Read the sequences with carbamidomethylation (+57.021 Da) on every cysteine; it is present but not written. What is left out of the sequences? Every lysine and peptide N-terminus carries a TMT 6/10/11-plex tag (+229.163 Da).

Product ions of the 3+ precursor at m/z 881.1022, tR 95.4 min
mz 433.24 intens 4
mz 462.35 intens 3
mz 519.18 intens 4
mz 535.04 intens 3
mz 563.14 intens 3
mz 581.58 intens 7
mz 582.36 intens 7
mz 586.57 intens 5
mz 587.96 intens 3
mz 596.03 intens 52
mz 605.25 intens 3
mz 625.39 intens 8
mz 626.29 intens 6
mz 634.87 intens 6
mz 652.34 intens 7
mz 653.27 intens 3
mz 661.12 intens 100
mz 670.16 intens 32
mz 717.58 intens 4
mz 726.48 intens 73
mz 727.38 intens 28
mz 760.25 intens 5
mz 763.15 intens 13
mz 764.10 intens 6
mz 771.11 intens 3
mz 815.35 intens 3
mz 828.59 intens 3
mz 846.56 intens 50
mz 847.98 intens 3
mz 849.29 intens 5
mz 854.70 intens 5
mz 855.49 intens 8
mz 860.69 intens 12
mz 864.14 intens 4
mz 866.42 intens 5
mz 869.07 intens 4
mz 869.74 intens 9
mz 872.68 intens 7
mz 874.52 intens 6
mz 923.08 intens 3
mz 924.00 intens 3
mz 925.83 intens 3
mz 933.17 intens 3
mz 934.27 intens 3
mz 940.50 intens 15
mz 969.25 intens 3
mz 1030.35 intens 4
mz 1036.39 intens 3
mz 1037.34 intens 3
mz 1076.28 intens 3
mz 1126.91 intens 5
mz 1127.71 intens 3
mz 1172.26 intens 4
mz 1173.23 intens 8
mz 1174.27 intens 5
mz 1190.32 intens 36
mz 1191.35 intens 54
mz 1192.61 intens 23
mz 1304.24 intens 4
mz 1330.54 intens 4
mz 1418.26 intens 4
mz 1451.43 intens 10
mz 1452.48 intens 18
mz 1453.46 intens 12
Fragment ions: 596.03: y11++, 605.25: y5, 652.34: y12++, 661.12: b4, 670.16: b11++, 726.48: b12++, 760.25: b5, 763.15: y7, 764.10: y7 M+1, 854.70: b14++, 933.17: y9, 1036.39: b7, 1190.32: y11, 1451.43: b12
First choice: SCSPVYLSGSAIPCGIGTNTSQR
Probability correct: 90%
Other possibilities: nothing close
Mods: only the fixed ones
Formula: C107[13C]4H182N31[15N]O38S2
Calculated monoisotopic mass: 2640.2839 Da
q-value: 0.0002
Protein: Cilia- and flagella-associated protein 418 (Cfap418, Q3UJP5)
Protein positions: 105-127
Protein's organism: Mus musculus

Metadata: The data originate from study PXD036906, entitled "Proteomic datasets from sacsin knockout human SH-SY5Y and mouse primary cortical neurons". Sample species: Mus musculus. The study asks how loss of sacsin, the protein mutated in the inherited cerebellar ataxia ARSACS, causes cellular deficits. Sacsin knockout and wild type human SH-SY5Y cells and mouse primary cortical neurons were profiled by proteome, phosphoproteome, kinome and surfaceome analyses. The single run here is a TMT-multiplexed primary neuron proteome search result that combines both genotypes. Digestion was done with trypsin. Precursors were fragmented using CID. Low-resolution MS/MS; allow 0.5 m/z on fragment masses.